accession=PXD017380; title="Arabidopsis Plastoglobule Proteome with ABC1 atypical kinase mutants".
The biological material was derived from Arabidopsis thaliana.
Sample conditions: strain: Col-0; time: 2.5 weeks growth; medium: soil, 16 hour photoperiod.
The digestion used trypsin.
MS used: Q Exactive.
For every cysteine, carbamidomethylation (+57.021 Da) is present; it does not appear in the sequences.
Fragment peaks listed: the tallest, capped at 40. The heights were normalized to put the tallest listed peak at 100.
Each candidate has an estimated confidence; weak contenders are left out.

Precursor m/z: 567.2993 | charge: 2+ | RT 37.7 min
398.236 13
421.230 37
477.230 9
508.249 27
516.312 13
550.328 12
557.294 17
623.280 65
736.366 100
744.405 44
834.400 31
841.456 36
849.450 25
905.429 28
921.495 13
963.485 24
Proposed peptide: GLNLLDGEFR
Match probability: 90%
Close rivals: none in contention
PTMs: none | Chemical formula: C50H80N14O16 | Theoretical neutral mass: 1132.5877 Da | Share of listed intensity explained: 51% | Cleavages seen: 5 of 9
Assignments: 398.236 b4, 508.249 y4, 623.280 y5, 736.366 y6, 849.450 y7, 963.485 y8